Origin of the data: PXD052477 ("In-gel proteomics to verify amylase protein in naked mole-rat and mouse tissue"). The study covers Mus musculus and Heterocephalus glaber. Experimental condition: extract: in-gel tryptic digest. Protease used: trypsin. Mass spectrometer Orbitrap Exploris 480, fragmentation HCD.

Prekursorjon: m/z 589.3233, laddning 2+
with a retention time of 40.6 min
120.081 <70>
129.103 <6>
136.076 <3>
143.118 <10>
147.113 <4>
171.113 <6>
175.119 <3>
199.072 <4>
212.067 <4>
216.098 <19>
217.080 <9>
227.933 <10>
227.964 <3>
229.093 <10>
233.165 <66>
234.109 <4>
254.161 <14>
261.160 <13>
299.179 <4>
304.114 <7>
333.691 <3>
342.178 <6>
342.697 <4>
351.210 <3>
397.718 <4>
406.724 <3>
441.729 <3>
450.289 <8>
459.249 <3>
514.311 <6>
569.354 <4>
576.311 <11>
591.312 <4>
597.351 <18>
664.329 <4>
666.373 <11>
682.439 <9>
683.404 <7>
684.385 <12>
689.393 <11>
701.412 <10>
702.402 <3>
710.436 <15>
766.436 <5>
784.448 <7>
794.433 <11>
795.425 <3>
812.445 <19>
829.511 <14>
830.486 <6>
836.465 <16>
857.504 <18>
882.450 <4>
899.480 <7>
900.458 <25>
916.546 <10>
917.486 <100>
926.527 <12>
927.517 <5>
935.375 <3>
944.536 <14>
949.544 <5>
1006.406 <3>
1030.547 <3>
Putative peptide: FLPRPVFSQS
Estimated confidence: high
Other contenders: none in contention
PTMs: none; Formula: C56H84N14O14; Calculated monoisotopic mass: 1176.6291 Da; Precursor mass error: +2.5 ppm; Intensity explained: 66%; Protein: Glutathione S-transferase (LOC101705794, A0AAX6PK27); Residues: 205-214; Protein's organism: Heterocephalus glaber; Precursor neutral mass: 1176.632 Da; Peptide ends: one end was not made by the enzyme; Order taken from the database: F1-L2, P3-R4, P5-V6, Q9-S10
What each peak is: {"120.081": "immonium F", "216.098": "y2-H2O", "217.080": "y2-NH3", "233.165": "a2", "234.109": "y2", "254.161": "internal PR", "261.160": "b2", "304.114": "y3-NH3", "459.249": "y8^2+", "514.311": "b4", "597.351": "internal PRPVF", "664.329": "y6", "682.439": "a6", "684.385": "internal PRPVFS", "710.436": "b6", "829.511": "a7", "857.504": "b7", "899.480": "y8-H2O", "900.458": "y8-NH3", "916.546": "a8", "917.486": "y8", "926.527": "b8-H2O", "927.517": "b8-NH3", "944.536": "b8"}